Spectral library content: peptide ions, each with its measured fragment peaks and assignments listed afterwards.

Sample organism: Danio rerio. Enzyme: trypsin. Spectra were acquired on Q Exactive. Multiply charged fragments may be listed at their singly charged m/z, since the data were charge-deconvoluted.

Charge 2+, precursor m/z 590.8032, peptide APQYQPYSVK
{101.071, 14} <immonium Q>,
{102.056, 1},
{110.072, 6},
{115.087, 3},
{120.081, 3},
{129.066, 2},
{129.102, 21} <y1-H2O>,
{130.086, 16} <y1-NH3>,
{136.076, 13} <immonium Y>,
{141.102, 11} <a2>,
{147.113, 29} <y1>,
{157.134, 8},
{158.092, 1},
{169.097, 5} <b2>,
{171.077, 2},
{173.108, 2},
{173.129, 5},
{175.119, 3},
{183.149, 1},
{185.128, 4},
{186.087, 2},
{193.097, 1},
{198.124, 2},
{201.123, 3},
{207.079, 1},
{207.113, 1},
{211.144, 1},
{215.139, 1},
{221.093, 1},
{223.155, 1},
{226.118, 11},
{227.103, 1},
{233.130, 2},
{235.074, 2},
{242.150, 2},
{242.187, 1},
{244.166, 1},
{246.181, 2} <y2>,
{247.108, 3},
{251.150, 4},
{260.197, 9},
{269.125, 3},
{286.150, 2},
{292.129, 3},
{297.155, 2} <b3>,
{330.145, 1} <internal-PYS-H2O>,
{331.234, 3},
{333.213, 4} <y3>,
{333.669, 3},
{340.188, 1},
{348.155, 4} <internal-PYS>,
{357.250, 2},
{367.208, 1},
{389.183, 3} <internal-PQY>,
{402.178, 2},
{402.272, 2},
{403.161, 2},
{429.216, 1},
{448.271, 2},
{452.243, 1},
{477.245, 1},
{506.739, 2},
{517.791, 2},
{525.750, 2},
{526.260, 2},
{526.753, 2},
{541.752, 2},
{573.331, 1},
{581.846, 3},
{582.341, 3},
{588.278, 2} <b5>,
{593.329, 20} <y5>,
{701.368, 3},
{703.376, 1} <y6-H2O>,
{704.361, 5} <y6-NH3>,
{705.378, 4},
{721.392, 2} <y6>,
{751.421, 6},
{761.411, 6},
{779.417, 11},
{822.451, 2},
{832.445, 3},
{834.427, 2},
{850.453, 34},
{884.449, 16} <y7>,
{893.495, 7},
{895.531, 3},
{904.466, 1},
{921.489, 41},
{947.513, 1},
{994.495, 6} <y8-H2O>,
{995.479, 7} <y8-NH3>,
{1006.576, 8},
{1012.508, 7} <y8>,
{1032.473, 3},
{1034.572, 12},
{1051.635, 4},
{1092.536, 5} <y9-NH3>,
{1109.559, 23} <y9>,
{1180.680, 100}
Assignment confidence: confident

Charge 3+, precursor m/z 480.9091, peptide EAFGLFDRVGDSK
{101.108, 1} <immonium K>,
{102.055, 8} <a1>,
{103.054, 2},
{110.060, 1},
{110.072, 2},
{120.081, 100} <immonium F>,
{129.066, 3},
{129.102, 17} <y1-H2O>,
{130.086, 7} <y1-NH3>,
{136.076, 1},
{143.118, 15} <internal-GL-CO>,
{147.077, 3},
{147.113, 10} <y1>,
{155.081, 13},
{159.091, 1},
{171.113, 4} <internal-GL>,
{173.092, 16} <a2>,
{173.128, 2},
{175.071, 3},
{177.102, 3} <internal-FG-CO>,
{183.076, 7} <b2-H2O>,
{183.148, 1},
{185.165, 3},
{187.143, 2},
{191.117, 3},
{197.128, 5},
{198.124, 1},
{199.108, 1},
{201.087, 6} <b2>,
{205.097, 6} <internal-FG>,
{213.160, 1},
{215.139, 2},
{216.134, 5} <y2-H2O>,
{217.119, 1} <y2-NH3>,
{233.165, 2} <internal-LF-CO>,
{234.145, 39} <y2>,
{242.149, 2},
{261.157, 2} <internal-LF>,
{270.145, 4},
{276.133, 1} <internal-AFG>,
{302.150, 2},
{318.181, 2} <internal-FGL>,
{330.145, 11} <b3-H2O>,
{331.185, 2} <y6++>,
{333.192, 6},
{341.218, 1},
{387.166, 7} <b4-H2O>,
{406.191, 2} <y4>,
{419.204, 1} <internal-FDR>,
{428.228, 2} <internal-DRVG>,
{444.224, 1},
{453.227, 2} <y8-H2O++>,
{454.109, 3},
{461.250, 1},
{543.250, 4},
{574.335, 7},
{661.360, 3} <y6>,
{673.402, 8},
{690.319, 16},
{759.365, 2} <y7-NH3>,
{776.388, 16} <y7>,
{786.483, 3},
{795.362, 2},
{803.404, 6},
{860.424, 19},
{905.441, 2} <y8-H2O>,
{906.444, 2},
{923.456, 42} <y8>,
{947.449, 1},
{957.517, 2},
{1007.498, 5},
{1036.540, 11} <y9>,
{1093.563, 37} <y10>,
{1094.548, 1},
{1199.637, 1},
{1240.630, 10} <y11>
Assignment confidence: confident

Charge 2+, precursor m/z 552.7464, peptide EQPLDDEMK
{101.071, 11} <immonium Q>,
{102.055, 18} <a1>,
{104.053, 3} <immonium M>,
{110.072, 12},
{115.087, 5},
{116.071, 3},
{120.081, 9},
{129.066, 42},
{129.102, 22} <y1-H2O>,
{130.086, 8} <y1-NH3>,
{131.118, 3},
{136.076, 13},
{141.066, 7},
{141.102, 12},
{143.081, 4},
{143.118, 9},
{145.097, 4},
{147.076, 13},
{147.113, 16} <y1>,
{157.097, 4},
{157.133, 3},
{159.077, 7},
{159.113, 2},
{161.092, 2},
{167.081, 4},
{169.097, 9},
{169.134, 4},
{171.076, 3},
{171.113, 5},
{173.092, 3},
{173.128, 3},
{175.119, 14},
{183.113, 8},
{183.149, 12},
{185.092, 3},
{185.129, 3},
{185.165, 8},
{187.071, 5},
{189.087, 3},
{195.075, 5},
{197.128, 4},
{199.107, 3},
{201.086, 3},
{201.123, 14},
{211.108, 4},
{211.144, 4},
{212.103, 12},
{213.033, 12},
{213.087, 4},
{215.139, 7},
{216.098, 3},
{223.071, 7},
{226.118, 3},
{228.134, 5},
{229.119, 4},
{230.114, 3} <a2>,
{233.132, 3},
{240.098, 26} <b2-H2O>,
{241.081, 8} <b2-NH3>,
{243.134, 2},
{244.092, 4},
{244.165, 6},
{246.157, 9},
{258.109, 10} <b2>,
{278.153, 9} <y2>,
{284.126, 2},
{292.127, 3},
{309.157, 3},
{326.169, 7} <internal-PLD>,
{337.150, 2} <b3-H2O>,
{360.104, 3} <internal-DDE>,
{389.187, 5} <y3-H2O>,
{402.246, 5},
{407.197, 3} <y3>,
{441.196, 5} <internal-PLDD>,
{454.189, 5},
{459.256, 3},
{490.224, 4},
{522.220, 5} <y4>,
{542.245, 3},
{570.240, 9} <internal-PLDDE>,
{573.334, 2},
{574.291, 11},
{603.307, 5},
{620.301, 7},
{637.247, 18} <y5>,
{687.385, 5},
{718.338, 3},
{747.400, 3},
{749.418, 17},
{750.318, 9},
{788.428, 6},
{805.369, 5},
{821.405, 6},
{847.386, 100} <y7>,
{876.406, 6},
{877.436, 10},
{891.427, 3},
{898.471, 6},
{944.468, 3}
Assignment confidence: confident

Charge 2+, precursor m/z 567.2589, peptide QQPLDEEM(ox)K
{101.071, 18} <a1>,
{102.055, 6} <immonium E>,
{110.072, 11},
{112.051, 3},
{120.081, 3},
{128.072, 2},
{128.082, 12},
{129.066, 32},
{129.102, 26} <y1-H2O>,
{130.087, 9} <y1-NH3>,
{136.075, 10},
{143.118, 4},
{144.066, 2},
{146.092, 36},
{147.076, 4},
{147.113, 16} <y1>,
{155.081, 2},
{157.097, 2},
{159.076, 3},
{167.081, 2},
{169.060, 2},
{169.097, 3},
{171.112, 3},
{173.092, 2},
{175.119, 2},
{181.098, 2},
{183.114, 2},
{183.149, 17},
{185.091, 1},
{187.109, 1},
{195.076, 6},
{197.128, 2},
{200.139, 4},
{211.119, 14},
{211.144, 4},
{212.066, 2},
{212.103, 9},
{212.139, 2},
{213.087, 2},
{223.071, 5},
{226.119, 3},
{228.134, 8},
{229.131, 3} <a2>,
{230.149, 6} <y2-CH4SO>,
{239.114, 32} <b2-H2O>,
{240.097, 31} <b2-NH3>,
{243.095, 3},
{244.166, 3},
{245.076, 2},
{256.129, 5},
{257.124, 18} <b2>,
{269.112, 4},
{271.176, 4},
{292.128, 4},
{294.147, 13} <y2>,
{299.171, 8},
{320.124, 3},
{326.171, 11} <internal-PLD>,
{337.150, 2} <b3-NH3>,
{341.181, 4},
{359.171, 2},
{363.165, 4},
{374.118, 3} <internal-DEE>,
{423.192, 3} <y3>,
{434.240, 1},
{437.205, 1},
{452.271, 2},
{455.213, 5} <internal-PLDE>,
{474.230, 7},
{488.231, 5},
{494.222, 2} <y8-H2O++>,
{494.718, 2} <y8-NH3++>,
{527.245, 2},
{534.227, 2} <y4-H2O>,
{549.745, 2},
{552.232, 6} <y4>,
{557.785, 2},
{564.279, 4} <b5-H2O>,
{577.275, 1},
{584.253, 11} <internal-PLDEE>,
{603.262, 10} <y5-CH4SO>,
{654.343, 5},
{667.260, 18} <y5>,
{685.293, 2},
{693.314, 4} <b6-H2O>,
{716.340, 6},
{731.291, 1} <internal-PLDEEM(ox)>,
{748.375, 2},
{777.352, 2},
{780.345, 10} <y6>,
{795.388, 3},
{813.398, 63} <y7-CH4SO>,
{822.357, 3} <b7-H2O>,
{823.372, 2},
{859.363, 1},
{877.397, 100} <y7>,
{932.439, 1},
{1051.504, 23},
{1069.579, 3},
{1115.507, 22}
Assignment confidence: confident